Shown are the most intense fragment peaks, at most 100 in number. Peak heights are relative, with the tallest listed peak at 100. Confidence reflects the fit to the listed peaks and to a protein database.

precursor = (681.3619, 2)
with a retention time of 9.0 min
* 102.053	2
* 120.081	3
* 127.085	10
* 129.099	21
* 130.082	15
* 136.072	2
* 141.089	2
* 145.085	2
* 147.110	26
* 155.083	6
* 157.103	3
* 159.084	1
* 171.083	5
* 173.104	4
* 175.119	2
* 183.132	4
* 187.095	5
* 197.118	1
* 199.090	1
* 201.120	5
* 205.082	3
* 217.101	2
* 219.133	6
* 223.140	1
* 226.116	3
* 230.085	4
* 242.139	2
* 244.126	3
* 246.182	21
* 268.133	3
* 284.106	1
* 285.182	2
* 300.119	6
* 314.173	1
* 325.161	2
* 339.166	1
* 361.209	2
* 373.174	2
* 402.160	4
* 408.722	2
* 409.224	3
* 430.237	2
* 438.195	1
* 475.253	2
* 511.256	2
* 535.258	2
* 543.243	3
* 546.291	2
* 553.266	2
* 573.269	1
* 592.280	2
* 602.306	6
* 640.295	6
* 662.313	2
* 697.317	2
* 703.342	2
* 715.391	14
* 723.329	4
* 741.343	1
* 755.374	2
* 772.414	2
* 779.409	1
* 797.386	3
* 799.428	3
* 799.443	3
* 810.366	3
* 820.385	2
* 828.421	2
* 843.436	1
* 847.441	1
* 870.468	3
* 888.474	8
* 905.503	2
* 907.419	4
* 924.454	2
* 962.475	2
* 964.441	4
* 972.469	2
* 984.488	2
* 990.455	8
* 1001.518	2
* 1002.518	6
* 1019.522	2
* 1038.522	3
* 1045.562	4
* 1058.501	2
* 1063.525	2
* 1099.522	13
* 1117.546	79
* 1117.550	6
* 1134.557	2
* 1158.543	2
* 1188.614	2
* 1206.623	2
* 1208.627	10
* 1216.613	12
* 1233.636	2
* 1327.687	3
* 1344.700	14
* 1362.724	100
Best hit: RPSNFITANDVK
P(correct): 0.99
Alternative assignments: -
Theoretical neutral mass: 1360.7099 Da; Error: -0.5 ppm; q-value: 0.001; Observed mass: 1360.709 Da; Order not fixed by the main ion series: R1-F5, V11-K12
Fragment annotation: y2 246.182, y3 361.209, y4 475.253, y5 546.291, b5 602.306, b6 715.391, b7^2 408.722, b9 1001.518, b9-17 984.488, b10-17 1099.522, imm. F 120.081

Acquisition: The peptides result from digestion with trypsin.